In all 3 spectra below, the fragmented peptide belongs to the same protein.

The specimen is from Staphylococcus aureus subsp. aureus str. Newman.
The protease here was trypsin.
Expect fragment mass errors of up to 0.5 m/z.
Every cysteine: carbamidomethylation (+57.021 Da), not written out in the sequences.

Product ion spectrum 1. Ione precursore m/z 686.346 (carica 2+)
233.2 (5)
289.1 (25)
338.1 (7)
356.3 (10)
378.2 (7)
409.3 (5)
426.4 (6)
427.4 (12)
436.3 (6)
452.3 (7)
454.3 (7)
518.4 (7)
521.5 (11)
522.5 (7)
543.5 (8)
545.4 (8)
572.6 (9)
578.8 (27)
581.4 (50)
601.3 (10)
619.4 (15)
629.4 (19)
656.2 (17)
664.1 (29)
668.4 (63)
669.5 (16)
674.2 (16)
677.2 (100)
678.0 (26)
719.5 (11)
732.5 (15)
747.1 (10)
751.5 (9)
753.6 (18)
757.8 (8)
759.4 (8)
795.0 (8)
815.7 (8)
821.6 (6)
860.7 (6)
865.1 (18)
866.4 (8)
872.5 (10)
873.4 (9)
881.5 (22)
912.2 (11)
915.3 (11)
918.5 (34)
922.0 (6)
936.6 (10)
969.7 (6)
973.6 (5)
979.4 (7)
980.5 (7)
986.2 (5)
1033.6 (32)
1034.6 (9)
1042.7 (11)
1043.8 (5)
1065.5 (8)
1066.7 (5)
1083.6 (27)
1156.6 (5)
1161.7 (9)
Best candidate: PLKDGEITNDNR
Posterior probability: 99%
Peak annotations: 289.1: y2, 426.4: a4, 436.3: b4-18, 454.3: b4, 518.4: y4, 572.6: y10-18^2, 581.4: y10^2, 619.4: y5, 677.2: parent-18^2, 732.5: y6, 753.6: b7, 918.5: y8, 1033.6: y9, 1034.6: y9 13C, 1083.6: b10, 1161.7: y10

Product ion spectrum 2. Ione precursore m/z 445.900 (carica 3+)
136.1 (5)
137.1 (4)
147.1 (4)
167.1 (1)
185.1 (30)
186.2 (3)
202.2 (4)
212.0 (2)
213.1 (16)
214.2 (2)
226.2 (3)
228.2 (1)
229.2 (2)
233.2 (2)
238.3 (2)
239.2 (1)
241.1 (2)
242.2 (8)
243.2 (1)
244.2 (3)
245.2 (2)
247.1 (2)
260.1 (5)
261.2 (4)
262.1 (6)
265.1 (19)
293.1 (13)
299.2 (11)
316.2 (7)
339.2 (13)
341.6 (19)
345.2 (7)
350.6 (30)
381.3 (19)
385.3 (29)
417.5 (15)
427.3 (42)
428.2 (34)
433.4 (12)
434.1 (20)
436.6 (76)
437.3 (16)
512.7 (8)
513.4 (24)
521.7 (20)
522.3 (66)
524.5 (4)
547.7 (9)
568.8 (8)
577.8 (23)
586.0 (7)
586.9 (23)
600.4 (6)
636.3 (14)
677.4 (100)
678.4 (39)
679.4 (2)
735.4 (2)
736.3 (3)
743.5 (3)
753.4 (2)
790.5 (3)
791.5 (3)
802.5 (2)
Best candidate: YEDLDGK(+8.01)K(+8.01)ESK(+8.01)
Posterior probability: 95%
Peak annotations: 242.2: y2, 265.1: a2, 293.1: b2, 350.6: y6^2, 513.4: y9-18^2, 522.3: y9^2, 547.7: b9^2, 577.8: y10-18^2, 586.9: y10^2, 636.3: b5

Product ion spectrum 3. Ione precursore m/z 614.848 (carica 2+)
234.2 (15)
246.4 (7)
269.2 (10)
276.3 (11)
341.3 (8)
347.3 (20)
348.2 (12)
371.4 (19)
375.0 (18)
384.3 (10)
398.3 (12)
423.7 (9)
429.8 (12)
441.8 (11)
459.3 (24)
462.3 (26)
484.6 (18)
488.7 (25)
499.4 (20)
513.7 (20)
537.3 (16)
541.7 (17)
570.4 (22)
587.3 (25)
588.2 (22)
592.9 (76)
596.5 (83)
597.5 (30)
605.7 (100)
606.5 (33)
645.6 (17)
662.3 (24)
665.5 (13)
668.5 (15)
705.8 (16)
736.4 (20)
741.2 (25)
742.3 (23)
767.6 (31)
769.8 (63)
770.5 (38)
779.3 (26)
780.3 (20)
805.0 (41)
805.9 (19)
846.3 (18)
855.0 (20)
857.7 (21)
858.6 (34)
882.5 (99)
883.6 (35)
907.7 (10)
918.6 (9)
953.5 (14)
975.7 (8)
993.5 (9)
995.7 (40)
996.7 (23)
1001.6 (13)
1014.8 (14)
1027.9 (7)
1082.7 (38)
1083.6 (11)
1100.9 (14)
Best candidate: TLRPVAEDLSK
Posterior probability: 99%
Peak annotations: 234.2: y2, 347.3: y3, 371.4: b3, 429.8: y8^2, 462.3: y4, 605.7: parent-18^2, 662.3: y6, 767.6: b7, 858.6: y8, 882.5: b8, 883.6: b8 13C, 995.7: b9, 996.7: b9 13C, 1014.8: y9, 1082.7: b10, 1083.6: b10 13C

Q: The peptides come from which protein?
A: Phosphoglycerate kinase (pgk, A6QF82).

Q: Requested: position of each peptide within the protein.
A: PLKDGEITNDNR (25-36), TLRPVAEDLSK (73-83), YEDLDGKKESK (120-130).

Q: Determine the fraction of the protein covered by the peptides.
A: Sequence coverage is 9% (34 of 396 residues).